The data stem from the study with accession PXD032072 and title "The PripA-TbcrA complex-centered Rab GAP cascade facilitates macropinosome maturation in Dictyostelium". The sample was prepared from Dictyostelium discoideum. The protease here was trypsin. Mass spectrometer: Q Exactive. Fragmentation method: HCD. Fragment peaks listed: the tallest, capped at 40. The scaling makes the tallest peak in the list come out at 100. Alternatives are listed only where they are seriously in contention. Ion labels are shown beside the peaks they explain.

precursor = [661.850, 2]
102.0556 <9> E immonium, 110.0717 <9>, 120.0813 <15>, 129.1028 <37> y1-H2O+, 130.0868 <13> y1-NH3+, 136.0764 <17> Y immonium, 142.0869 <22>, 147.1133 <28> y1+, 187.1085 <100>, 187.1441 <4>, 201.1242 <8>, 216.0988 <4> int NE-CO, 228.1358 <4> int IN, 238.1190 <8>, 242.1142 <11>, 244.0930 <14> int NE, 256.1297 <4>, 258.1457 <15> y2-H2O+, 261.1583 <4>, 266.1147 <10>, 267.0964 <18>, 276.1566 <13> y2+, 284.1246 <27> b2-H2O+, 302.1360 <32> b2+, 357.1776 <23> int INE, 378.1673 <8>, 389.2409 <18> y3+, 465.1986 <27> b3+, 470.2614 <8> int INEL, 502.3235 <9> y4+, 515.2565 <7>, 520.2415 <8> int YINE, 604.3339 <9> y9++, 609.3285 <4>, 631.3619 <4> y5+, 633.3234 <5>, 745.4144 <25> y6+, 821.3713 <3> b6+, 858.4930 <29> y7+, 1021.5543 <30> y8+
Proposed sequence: DK[Carboxymethyl]YINELLEK (75%)
Observed mass: 1321.685 Da